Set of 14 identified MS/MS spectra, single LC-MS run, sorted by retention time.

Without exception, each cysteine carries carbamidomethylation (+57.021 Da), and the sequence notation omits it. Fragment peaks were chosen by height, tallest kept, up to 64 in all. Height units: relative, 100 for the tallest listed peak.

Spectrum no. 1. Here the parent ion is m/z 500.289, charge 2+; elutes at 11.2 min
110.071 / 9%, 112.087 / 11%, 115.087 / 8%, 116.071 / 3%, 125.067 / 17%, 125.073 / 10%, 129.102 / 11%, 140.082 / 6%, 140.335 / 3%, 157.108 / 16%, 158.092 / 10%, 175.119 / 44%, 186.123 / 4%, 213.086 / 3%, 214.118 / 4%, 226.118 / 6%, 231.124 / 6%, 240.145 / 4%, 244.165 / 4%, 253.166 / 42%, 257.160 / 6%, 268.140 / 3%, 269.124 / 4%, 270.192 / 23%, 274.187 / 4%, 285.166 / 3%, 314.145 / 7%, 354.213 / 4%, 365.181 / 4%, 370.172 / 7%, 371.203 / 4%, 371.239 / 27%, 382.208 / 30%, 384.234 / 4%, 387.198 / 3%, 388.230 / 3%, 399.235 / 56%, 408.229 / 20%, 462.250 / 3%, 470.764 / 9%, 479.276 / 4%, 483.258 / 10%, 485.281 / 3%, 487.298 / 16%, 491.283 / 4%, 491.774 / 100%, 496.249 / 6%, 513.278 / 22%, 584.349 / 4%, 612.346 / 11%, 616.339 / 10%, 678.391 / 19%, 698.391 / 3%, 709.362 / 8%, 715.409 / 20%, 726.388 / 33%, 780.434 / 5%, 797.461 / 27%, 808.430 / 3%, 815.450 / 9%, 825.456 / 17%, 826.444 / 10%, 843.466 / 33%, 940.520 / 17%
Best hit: RQVEVNVR - firm
Elemental formula: C41H74N16O13
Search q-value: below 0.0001
Protein match: Hepatocyte growth factor-regulated tyrosine kinase substrate (HGS, O14964)
Protein positions: 98-105
Protein's organism: Homo sapiens
Labelled peaks:
112.09: Imm-R-NH3
157.11: y(1)-H2O
158.09: y(1)-NH3
175.12: y(1)
186.12: int(VN-CO)
214.12: int(VN)
257.16: y(2)-NH3
268.14: b(2)-NH3
274.19: y(2)
285.17: b(2)
371.20: y(3)-NH3
384.23: b(3)
388.23: y(3)
485.28: a(4)
487.30: y(4)
491.28: precursor-H2O++
491.77: precursor-NH3++
496.25: b(4)-NH3
513.28: b(4)
584.35: a(5)
612.35: b(5)
616.34: y(5)
698.39: a(6)
709.36: b(6)-NH3
715.41: y(6)
726.39: b(6)
797.46: a(7)
808.43: b(7)-NH3
825.46: b(7)
826.44: y(7)-NH3
843.47: y(7)

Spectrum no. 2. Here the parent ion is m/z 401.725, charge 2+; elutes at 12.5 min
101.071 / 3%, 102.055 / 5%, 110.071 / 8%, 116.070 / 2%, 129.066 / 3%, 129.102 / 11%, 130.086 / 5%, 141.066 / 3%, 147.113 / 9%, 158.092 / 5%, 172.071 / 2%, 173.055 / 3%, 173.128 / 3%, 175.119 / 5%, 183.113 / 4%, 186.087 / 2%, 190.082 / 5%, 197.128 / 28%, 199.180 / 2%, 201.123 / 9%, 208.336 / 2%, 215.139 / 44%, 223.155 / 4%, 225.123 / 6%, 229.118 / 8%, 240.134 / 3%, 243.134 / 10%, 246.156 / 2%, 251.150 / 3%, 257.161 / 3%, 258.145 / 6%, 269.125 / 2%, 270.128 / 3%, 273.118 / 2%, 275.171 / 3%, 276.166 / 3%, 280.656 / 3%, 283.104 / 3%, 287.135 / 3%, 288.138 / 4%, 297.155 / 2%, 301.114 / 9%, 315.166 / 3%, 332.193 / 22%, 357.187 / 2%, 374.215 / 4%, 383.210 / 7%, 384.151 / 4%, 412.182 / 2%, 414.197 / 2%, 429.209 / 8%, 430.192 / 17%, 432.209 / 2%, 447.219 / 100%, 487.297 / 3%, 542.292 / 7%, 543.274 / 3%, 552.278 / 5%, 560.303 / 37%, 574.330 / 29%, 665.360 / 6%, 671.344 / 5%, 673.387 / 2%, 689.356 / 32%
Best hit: IDSLQAR - firm
Elemental formula: C33H59N11O12
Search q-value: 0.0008
Labelled peaks:
101.07: Imm-Q
158.09: y(1)-NH3
175.12: y(1)
201.12: a(2)
229.12: b(2)
246.16: y(2)
357.19: y(3)-NH3
374.22: y(3)
487.30: y(4)
574.33: y(5)
671.34: y(6)-H2O
689.36: y(6)

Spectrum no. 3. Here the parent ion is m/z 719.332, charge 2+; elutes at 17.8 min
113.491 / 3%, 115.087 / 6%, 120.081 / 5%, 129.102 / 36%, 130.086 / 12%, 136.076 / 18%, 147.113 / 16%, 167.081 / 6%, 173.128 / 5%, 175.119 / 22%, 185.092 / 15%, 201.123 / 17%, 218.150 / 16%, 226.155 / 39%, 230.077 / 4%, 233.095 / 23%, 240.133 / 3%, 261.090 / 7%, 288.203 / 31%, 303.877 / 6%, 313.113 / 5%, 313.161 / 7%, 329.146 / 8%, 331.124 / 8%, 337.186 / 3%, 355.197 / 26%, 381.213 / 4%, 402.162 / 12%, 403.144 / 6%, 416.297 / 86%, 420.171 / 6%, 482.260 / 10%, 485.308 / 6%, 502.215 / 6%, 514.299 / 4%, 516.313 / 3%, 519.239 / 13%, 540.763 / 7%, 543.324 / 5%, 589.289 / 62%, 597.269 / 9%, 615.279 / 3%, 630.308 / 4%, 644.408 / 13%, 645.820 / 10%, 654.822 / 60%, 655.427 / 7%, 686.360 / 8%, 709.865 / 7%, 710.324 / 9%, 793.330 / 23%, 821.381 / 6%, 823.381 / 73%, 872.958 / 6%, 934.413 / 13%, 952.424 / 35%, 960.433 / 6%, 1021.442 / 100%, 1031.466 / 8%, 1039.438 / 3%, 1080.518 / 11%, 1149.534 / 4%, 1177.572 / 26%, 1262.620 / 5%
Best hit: EMPKEPEDTYAK - firm
Elemental formula: C62H96N14O23S
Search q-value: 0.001
Protein match: Cardiomyopathy-associated protein 5 (CMYA5, Q8N3K9)
Protein positions: 2912-2923
Protein's organism: Homo sapiens
Labelled peaks:
129.10: y(1)-H2O
130.09: y(1)-NH3
136.08: Imm-Y
147.11: y(1)
201.12: y(2)-NH3
218.15: y(2)
226.16: int(PK)
233.10: a(2)
261.09: b(2)
337.19: int(PKE-H2O)
355.20: int(PKE)
381.21: y(3)
482.26: y(4)
540.76: y(9)++
589.29: y(10)++
597.27: b(5)-H2O
615.28: b(5)
710.32: precursor-H2O++
823.38: y(7)
934.41: y(8)-H2O
952.42: y(8)
1039.44: b(9)-H2O
1080.52: y(9)
1177.57: y(10)

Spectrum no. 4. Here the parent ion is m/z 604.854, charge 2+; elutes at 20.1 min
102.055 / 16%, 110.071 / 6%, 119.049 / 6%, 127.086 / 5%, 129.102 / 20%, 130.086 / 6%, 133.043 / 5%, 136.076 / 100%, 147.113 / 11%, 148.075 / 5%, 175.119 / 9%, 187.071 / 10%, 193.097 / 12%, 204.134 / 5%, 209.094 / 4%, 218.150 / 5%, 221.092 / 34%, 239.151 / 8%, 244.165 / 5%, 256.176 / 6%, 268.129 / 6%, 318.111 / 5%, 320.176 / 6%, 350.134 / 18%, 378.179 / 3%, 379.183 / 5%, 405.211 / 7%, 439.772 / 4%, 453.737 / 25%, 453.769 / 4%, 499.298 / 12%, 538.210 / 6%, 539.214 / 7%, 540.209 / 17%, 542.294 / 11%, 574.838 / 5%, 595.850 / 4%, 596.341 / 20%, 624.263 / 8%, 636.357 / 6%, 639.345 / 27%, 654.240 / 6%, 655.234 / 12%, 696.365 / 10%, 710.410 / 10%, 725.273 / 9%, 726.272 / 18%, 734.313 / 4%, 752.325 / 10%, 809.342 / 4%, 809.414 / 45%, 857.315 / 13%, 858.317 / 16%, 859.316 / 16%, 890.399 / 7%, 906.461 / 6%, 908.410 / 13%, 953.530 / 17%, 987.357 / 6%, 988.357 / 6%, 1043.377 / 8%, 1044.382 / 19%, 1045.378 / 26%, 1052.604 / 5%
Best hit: VRFGIHPVAGR - good
Elemental formula: C55H89N19O12
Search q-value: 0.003
Protein match: NAD(P) transhydrogenase, mitochondrial (NNT, Q13423)
Protein positions: 958-968
Protein's organism: Homo sapiens
Labelled peaks:
110.07: Imm-H
175.12: y(1)
239.15: b(2)-NH3
256.18: b(2)
453.77: b(8)++
499.30: y(5)
595.85: precursor-H2O++
596.34: precursor-NH3++
636.36: y(6)
710.41: b(6)
953.53: y(9)

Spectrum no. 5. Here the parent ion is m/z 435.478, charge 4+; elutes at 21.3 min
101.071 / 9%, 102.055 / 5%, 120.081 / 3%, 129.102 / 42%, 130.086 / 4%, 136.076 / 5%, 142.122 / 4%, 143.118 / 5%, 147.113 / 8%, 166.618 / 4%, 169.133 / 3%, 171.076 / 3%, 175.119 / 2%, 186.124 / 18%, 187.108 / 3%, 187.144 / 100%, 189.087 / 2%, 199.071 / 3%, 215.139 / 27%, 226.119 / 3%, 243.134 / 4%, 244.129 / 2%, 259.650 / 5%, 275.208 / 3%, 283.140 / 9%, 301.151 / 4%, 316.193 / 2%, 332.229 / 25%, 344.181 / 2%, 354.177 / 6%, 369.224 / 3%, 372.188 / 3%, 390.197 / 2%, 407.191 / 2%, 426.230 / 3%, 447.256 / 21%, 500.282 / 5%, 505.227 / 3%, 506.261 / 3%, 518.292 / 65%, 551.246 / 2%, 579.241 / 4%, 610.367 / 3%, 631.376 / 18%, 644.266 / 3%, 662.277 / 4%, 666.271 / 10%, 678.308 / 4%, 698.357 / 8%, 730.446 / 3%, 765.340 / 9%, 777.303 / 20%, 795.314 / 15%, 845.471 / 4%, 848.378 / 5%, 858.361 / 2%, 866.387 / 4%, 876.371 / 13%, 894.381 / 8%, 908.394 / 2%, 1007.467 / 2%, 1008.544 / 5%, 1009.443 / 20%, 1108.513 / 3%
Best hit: TLESGDKYDVIADGKK - firm
Elemental formula: C75H123N19O28
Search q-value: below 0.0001
Protein match: Titin (TTN, Q8WZ42)
Protein positions: 13517-13532
Protein's organism: Homo sapiens
Labelled peaks:
102.06: Imm-E
129.10: y(1)-H2O
130.09: y(1)-NH3
136.08: Imm-Y
147.11: y(1)
166.62: y(3)++
186.12: int(GK)
187.14: a(2)
215.14: b(2)
243.13: int(LE)
244.13: int(DK)
259.65: y(5)++
275.21: y(2)
301.15: int(GDK)
316.19: y(6)++
332.23: y(3)
344.18: b(3)
372.19: int(ADGK)
407.19: int(DKY)
447.26: y(4)
500.28: y(5)-H2O
505.23: b(9)++
506.26: int(KYDV)
518.29: y(5)
631.38: y(6)
698.36: y(13)++
730.45: y(7)
845.47: y(8)
1008.54: y(9)
1009.44: b(9)
1108.51: b(10)

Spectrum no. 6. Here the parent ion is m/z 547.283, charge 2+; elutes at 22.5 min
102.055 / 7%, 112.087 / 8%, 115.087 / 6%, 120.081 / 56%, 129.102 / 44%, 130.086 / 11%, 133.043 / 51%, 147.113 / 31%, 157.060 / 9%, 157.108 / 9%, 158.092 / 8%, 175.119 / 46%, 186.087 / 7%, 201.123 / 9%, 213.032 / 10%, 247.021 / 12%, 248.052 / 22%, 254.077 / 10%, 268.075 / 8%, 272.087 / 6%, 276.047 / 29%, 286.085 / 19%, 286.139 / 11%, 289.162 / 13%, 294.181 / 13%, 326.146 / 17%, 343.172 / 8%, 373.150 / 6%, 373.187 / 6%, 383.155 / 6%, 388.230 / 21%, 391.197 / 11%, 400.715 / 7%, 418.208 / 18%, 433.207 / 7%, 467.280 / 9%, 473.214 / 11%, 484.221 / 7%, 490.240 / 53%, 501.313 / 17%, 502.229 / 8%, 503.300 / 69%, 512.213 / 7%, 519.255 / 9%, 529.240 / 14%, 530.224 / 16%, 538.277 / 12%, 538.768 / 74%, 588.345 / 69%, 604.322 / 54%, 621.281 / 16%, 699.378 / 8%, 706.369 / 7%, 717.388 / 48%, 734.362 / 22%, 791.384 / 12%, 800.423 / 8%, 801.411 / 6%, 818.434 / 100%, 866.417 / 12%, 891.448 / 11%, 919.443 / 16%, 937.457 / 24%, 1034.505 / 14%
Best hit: RAFDMIGQR - firm
Elemental formula: C46H76N16O13S
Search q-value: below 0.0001
Protein match: PDZ domain-containing protein GIPC3 (GIPC3, Q8TF64)
Protein positions: 195-203
Protein's organism: Homo sapiens
Labelled peaks:
112.09: Imm-R-NH3
120.08: Imm-F
157.11: y(1)-H2O
158.09: y(1)-NH3
175.12: y(1)
343.17: y(3)-NH3
473.21: b(4)-NH3
490.24: b(4)
538.28: precursor-H2O++
538.77: precursor-NH3++
604.32: y(5)
621.28: b(5)
706.37: a(6)
734.36: b(6)
791.38: b(7)
866.42: y(7)
891.45: a(8)
919.44: b(8)
937.46: y(8)

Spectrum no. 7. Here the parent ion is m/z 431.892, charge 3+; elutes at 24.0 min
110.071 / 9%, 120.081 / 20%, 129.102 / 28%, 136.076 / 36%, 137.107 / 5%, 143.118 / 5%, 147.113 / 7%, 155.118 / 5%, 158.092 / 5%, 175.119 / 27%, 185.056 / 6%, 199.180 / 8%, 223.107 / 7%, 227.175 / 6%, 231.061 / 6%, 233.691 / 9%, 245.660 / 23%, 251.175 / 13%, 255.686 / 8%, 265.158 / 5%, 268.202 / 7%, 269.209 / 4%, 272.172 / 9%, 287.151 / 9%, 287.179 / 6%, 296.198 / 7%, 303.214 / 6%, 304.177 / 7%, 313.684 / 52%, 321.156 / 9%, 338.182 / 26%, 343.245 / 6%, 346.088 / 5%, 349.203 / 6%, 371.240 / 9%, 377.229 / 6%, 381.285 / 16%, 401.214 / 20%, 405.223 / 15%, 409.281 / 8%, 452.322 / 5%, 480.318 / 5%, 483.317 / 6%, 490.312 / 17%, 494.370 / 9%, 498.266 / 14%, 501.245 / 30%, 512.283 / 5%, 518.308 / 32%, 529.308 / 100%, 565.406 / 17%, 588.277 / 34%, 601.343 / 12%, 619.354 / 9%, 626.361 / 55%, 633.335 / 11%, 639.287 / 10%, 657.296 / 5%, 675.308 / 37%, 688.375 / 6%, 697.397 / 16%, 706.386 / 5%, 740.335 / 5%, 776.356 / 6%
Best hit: FRTITSSYYR - firm
Elemental formula: C59H88N16O17
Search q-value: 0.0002
Labelled peaks:
120.08: Imm-F
136.08: Imm-Y
158.09: y(1)-NH3
175.12: y(1)
287.15: b(2)-NH3
304.18: b(2)
321.16: y(2)-NH3
338.18: y(2)
371.24: int(RTI)
377.23: a(3)
405.22: b(3)
490.31: a(4)
501.25: y(3)
518.31: b(4)
588.28: y(4)
601.34: b(5)-H2O
619.35: b(5)
657.30: y(5)-H2O
675.31: y(5)
688.38: b(6)-H2O
706.39: b(6)
776.36: y(6)

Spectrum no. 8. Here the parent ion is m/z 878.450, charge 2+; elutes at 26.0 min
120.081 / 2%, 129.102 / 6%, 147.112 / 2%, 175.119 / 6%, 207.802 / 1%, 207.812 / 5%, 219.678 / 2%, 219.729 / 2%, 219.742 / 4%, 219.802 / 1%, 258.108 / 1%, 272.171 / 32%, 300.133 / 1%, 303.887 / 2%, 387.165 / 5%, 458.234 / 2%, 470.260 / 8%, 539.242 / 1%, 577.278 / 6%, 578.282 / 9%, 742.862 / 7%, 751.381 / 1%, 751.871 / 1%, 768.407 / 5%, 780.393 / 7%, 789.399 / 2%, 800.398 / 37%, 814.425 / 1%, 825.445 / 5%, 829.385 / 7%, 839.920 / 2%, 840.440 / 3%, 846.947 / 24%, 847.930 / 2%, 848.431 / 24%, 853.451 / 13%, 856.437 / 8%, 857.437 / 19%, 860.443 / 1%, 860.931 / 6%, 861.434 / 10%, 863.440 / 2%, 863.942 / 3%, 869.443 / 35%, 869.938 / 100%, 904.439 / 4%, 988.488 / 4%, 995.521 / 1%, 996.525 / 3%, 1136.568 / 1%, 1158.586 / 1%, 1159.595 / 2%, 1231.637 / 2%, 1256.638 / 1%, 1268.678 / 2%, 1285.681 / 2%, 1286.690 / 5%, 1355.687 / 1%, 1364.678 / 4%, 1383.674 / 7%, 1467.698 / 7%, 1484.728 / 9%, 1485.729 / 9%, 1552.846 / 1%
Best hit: YFFTSVSRPGRGEPR - good
Elemental formula: C79H118N24O22
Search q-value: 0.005
Protein match: HLA class I histocompatibility antigen, A alpha chain (HLA-A, P04439)
Protein positions: 31-45
Protein's organism: Homo sapiens
Labelled peaks:
120.08: Imm-F
175.12: y(1)
272.17: y(2)
458.23: y(4)
742.86: b(13)++
751.38: y(7)-NH3
768.41: y(7)
869.44: precursor-H2O++
869.94: precursor-NH3++
988.49: b(8)
1355.69: b(12)
1467.70: b(13)-NH3
1484.73: b(13)
1485.73: b(13) isotope

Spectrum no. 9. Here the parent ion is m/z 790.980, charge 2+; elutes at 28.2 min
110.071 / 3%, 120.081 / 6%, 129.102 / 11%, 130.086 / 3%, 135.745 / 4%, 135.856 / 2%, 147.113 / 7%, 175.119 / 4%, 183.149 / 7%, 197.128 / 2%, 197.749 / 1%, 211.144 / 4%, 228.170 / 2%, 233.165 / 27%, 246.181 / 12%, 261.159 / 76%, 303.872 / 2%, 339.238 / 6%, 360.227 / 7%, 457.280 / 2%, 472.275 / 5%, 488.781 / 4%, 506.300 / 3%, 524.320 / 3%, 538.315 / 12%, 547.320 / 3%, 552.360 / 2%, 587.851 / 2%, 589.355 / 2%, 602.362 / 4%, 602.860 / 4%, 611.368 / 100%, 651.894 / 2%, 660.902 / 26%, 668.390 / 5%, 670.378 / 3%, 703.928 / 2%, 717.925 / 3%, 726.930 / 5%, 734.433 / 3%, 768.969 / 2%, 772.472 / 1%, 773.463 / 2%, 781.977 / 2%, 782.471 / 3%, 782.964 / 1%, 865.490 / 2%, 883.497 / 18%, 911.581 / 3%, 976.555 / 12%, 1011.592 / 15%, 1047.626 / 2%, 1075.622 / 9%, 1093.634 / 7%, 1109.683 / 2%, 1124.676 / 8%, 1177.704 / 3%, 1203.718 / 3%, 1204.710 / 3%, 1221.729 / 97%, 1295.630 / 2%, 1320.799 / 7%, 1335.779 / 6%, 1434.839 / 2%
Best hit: LFVPIKGRPTPEVK - firm
Elemental formula: C75H125N19O18
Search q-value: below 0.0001
Protein match: Titin (TTN, Q8WZ42)
Protein positions: 23889-23902
Protein's organism: Homo sapiens
Labelled peaks:
120.08: Imm-F
129.10: y(1)-H2O
130.09: y(1)-NH3
147.11: y(1)
183.15: int(PI-CO)
197.13: int(VP)
211.14: int(PI)
228.17: y(2)-H2O
233.17: a(2)
246.18: y(2)
261.16: b(2)
339.24: int(PIK)
360.23: b(3)
457.28: b(4)
472.28: y(4)
506.30: y(9)++
552.36: int(PIKGR)
602.36: y(11)-H2O++
602.86: y(11)-NH3++
611.37: y(11)++
651.89: y(12)-H2O++
660.90: y(12)++
668.39: b(12)++
670.38: y(6)
717.93: b(13)++
734.43: y(13)++
781.98: precursor-H2O++
782.47: precursor-NH3++
865.49: y(8)-H2O
883.50: y(8)
911.58: b(8)
1011.59: y(9)
1109.68: b(10)
1124.68: y(10)
1203.72: y(11)-H2O
1204.71: y(11)-NH3
1221.73: y(11)
1320.80: y(12)
1335.78: b(12)
1434.84: b(13)

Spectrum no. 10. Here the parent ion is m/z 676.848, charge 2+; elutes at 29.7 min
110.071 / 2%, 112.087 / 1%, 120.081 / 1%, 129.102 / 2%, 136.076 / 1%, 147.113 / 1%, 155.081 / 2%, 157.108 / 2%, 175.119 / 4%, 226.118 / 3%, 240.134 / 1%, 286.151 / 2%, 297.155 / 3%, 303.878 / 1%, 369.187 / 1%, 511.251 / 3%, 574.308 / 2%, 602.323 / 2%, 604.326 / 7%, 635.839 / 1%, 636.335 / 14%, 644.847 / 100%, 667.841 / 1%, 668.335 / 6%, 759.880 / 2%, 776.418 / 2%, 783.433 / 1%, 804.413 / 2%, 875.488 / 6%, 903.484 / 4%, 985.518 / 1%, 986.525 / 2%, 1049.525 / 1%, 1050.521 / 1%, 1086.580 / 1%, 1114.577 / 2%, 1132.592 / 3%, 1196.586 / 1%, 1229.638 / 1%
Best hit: RFWNSIVM[+15.9949]QR - good
Elemental formula: C60H93N19O15S
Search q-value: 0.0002
Protein match: Coiled-coil-helix-coiled-coil-helix domain-containing protein 7 (CHCHD7, Q9BUK0)
Protein positions: 49-58
Protein's organism: Homo sapiens
Labelled peaks:
112.09: Imm-R-NH3
120.08: Imm-F
157.11: y(1)-H2O
175.12: y(1)
286.15: y(2)-NH3
644.85: precursor-CH4SO++
667.84: precursor-H2O++
668.34: precursor-NH3++
776.42: a(6)
804.41: b(6)
875.49: a(7)
903.48: b(7)
985.52: y(8)-CH4SO
986.53: b(8)-CH4SO
1049.53: y(8)
1050.52: b(8)
1114.58: b(9)-CH4SO
1132.59: y(9)-CH4SO
1196.59: y(9)

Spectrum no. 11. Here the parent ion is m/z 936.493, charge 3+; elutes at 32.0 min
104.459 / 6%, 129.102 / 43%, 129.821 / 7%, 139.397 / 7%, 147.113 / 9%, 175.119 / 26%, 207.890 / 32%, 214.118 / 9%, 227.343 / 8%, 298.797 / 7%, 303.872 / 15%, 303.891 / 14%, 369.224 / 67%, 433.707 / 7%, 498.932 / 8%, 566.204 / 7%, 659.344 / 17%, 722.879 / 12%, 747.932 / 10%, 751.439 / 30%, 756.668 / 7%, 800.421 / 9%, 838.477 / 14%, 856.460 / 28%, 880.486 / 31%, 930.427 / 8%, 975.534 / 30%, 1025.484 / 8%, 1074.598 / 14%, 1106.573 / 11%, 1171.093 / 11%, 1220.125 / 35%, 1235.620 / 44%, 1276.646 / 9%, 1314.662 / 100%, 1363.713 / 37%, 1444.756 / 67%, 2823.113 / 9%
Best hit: LLVRGPDEPEEKPASDVHEQLVPPR - good
Elemental formula: C123H199N35O40
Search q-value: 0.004
Protein match: Obscurin (OBSCN, Q5VST9)
Protein positions: 5348-5372
Protein's organism: Homo sapiens
Labelled peaks:
175.12: y(1)
369.22: y(3)
722.88: y(13)++
751.44: b(7)
838.48: y(7)
880.49: b(8)
975.53: y(8)
1074.60: y(9)
1106.57: b(10)
1220.13: b(22)++
1235.62: b(11)
1276.65: y(11)
1363.71: b(12)
1444.76: y(13)

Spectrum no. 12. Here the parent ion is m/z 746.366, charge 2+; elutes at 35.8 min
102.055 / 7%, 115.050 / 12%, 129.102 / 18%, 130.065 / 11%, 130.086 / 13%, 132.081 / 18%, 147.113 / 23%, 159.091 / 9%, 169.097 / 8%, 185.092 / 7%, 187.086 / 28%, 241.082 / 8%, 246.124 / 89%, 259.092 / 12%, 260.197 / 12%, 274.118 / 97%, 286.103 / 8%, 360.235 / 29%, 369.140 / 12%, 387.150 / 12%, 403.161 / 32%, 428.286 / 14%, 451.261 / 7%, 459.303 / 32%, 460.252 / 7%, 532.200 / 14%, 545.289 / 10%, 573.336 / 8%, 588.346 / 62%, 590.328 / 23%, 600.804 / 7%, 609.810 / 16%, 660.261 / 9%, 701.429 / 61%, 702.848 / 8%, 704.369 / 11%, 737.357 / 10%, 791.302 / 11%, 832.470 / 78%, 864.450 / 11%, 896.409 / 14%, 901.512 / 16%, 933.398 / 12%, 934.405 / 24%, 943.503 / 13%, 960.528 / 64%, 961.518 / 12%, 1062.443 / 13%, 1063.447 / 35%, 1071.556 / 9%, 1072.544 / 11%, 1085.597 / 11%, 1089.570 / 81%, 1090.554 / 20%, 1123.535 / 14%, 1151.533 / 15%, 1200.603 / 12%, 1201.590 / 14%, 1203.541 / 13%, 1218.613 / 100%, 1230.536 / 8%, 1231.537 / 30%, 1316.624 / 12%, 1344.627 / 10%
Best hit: SWEEQMIEVGRK - firm
Elemental formula: C64H102N18O21S
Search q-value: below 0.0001
Protein match: Transcription factor A, mitochondrial (TFAM, Q00059)
Protein positions: 217-228
Protein's organism: Homo sapiens
Labelled peaks:
102.06: Imm-E
129.10: y(1)-H2O
130.09: y(1)-NH3
147.11: y(1)
159.09: Imm-W
241.08: int(EE-H2O)
246.12: a(2)
259.09: int(EE)
274.12: b(2)
360.24: y(3)
369.14: int(EEQ-H2O)
387.15: int(EEQ)
403.16: b(3)
459.30: y(4)
532.20: b(4)
545.29: y(9)++
588.35: y(5)
600.80: y(10)-H2O++
609.81: y(10)++
660.26: b(5)
701.43: y(6)
702.85: y(11)++
737.36: precursor-H2O++
791.30: b(6)
832.47: y(7)
943.50: y(8)-NH3
960.53: y(8)
1071.56: y(9)-H2O
1072.54: y(9)-NH3
1089.57: y(9)
1200.60: y(10)-H2O
1201.59: y(10)-NH3
1218.61: y(10)
Another precursor seems to contribute: RAFPCWDEPAIK/2 at m/z 745.37, with y(2) 260.20, y(4) 428.29, b(7) 933.40, b(8) 1062.44, b(10) 1230.54

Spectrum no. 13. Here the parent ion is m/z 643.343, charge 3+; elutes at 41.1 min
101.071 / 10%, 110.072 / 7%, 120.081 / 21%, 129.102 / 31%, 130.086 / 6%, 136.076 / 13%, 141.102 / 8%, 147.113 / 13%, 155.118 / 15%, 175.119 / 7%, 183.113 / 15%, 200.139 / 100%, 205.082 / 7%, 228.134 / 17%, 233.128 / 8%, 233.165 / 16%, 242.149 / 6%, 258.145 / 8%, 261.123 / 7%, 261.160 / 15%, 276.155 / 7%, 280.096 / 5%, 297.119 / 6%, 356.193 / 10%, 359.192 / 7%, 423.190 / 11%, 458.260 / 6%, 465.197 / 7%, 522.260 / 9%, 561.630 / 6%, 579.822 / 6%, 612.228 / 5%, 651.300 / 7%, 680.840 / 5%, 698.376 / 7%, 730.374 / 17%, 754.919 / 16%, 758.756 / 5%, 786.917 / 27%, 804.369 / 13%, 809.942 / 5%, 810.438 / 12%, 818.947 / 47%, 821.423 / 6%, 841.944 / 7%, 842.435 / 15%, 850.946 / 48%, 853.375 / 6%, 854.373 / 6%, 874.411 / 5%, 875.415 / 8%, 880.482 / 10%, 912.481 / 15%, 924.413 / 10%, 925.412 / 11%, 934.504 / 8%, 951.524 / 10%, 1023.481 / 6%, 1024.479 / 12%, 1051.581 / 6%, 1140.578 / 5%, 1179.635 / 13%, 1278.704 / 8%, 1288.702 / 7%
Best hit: NIQIVRPLEDVEVM[+15.9949]EK - firm
Elemental formula: C83H142N22O28S
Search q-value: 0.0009
Protein match: Isoform 7 of Obscurin (OBSCN, Q5VST9-7)
Protein positions: 2629-2644
Protein's organism: Homo sapiens
Labelled peaks:
101.07: Imm-Q
129.10: y(1)-H2O
130.09: y(1)-NH3
147.11: y(1)
200.14: a(2)
228.13: b(2)
258.15: y(2)-H2O
276.16: y(2)
356.19: b(3)
359.19: y(3)-CH4SO
423.19: y(3)
458.26: y(4)-CH4SO
522.26: y(4)
651.30: y(5)
680.84: y(11)++
698.38: y(12)-CH4SO++
730.37: y(12)++
754.92: y(13)-CH4SO++
786.92: y(13)++
818.95: y(14)-CH4SO++
841.94: y(14)-H2O++
842.44: y(14)-NH3++
850.95: y(14)++
1140.58: y(10)-CH4SO

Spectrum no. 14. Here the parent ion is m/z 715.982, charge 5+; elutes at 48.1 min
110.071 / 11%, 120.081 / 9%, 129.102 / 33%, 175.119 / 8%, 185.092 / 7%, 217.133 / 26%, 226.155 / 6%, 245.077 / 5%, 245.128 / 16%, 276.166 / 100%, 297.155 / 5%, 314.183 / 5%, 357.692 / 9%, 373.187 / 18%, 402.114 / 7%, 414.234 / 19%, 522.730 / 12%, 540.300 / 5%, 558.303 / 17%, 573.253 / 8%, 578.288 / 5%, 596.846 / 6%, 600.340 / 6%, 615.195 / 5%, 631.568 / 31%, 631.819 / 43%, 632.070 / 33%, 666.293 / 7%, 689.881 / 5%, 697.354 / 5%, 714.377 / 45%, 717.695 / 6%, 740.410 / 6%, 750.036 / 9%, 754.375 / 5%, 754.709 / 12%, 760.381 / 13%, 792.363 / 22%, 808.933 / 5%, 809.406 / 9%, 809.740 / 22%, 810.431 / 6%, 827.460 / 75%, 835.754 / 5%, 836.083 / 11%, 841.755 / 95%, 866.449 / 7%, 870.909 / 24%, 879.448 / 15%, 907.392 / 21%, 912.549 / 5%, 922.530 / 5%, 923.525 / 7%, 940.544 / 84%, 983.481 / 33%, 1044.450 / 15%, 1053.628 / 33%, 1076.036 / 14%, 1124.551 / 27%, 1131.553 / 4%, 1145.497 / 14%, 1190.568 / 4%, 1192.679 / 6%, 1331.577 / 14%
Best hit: KVGDTVNLLIPFQGKPKPQAIWTHDGCALDTR - firm
Elemental formula: C160H255N45O46S
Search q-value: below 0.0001
Protein match: Myosin-binding protein H-like (MYBPHL, A2RUH7)
Protein positions: 66-97
Protein's organism: Homo sapiens
Labelled peaks:
110.07: Imm-H
120.08: Imm-F
175.12: y(1)
217.13: int(PF-CO)
226.16: int(KP)
245.13: int(PF)
276.17: y(2)
297.16: int(PQA)
314.18: int(QGK)
357.69: b(7)++
373.19: int(PFQ)
414.23: b(8)++
522.73: y(9)++
558.30: int(PFQGK)
573.25: y(10)++
600.34: b(6)
666.29: y(11)++
697.35: b(7)-NH3
714.38: b(7)
717.70: y(19)+++
760.38: y(20)+++
792.36: y(7)
809.41: y(21)+++
809.74: y(21)+++ isotope
810.43: b(8)-NH3
827.46: b(8)
841.76: y(22)+++
870.91: y(15)++
879.45: y(23)+++
907.39: y(8)
912.55: a(9)
922.53: b(9)-H2O
923.53: b(9)-NH3
940.54: b(9)
983.48: y(17)++
1044.45: y(9)
1053.63: b(10)
1076.04: y(19)++
1131.55: y(20)-NH3++
1145.50: y(10)
1331.58: y(11)

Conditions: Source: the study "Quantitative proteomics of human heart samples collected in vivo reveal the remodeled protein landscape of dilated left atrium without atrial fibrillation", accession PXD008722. The biological material was derived from Homo sapiens. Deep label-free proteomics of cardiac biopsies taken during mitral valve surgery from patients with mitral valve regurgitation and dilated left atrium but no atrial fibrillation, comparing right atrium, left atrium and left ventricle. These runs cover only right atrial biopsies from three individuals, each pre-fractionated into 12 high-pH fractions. Proteins were proteolysed with trypsin. Instrument: Q Exactive; fragmentation: HCD.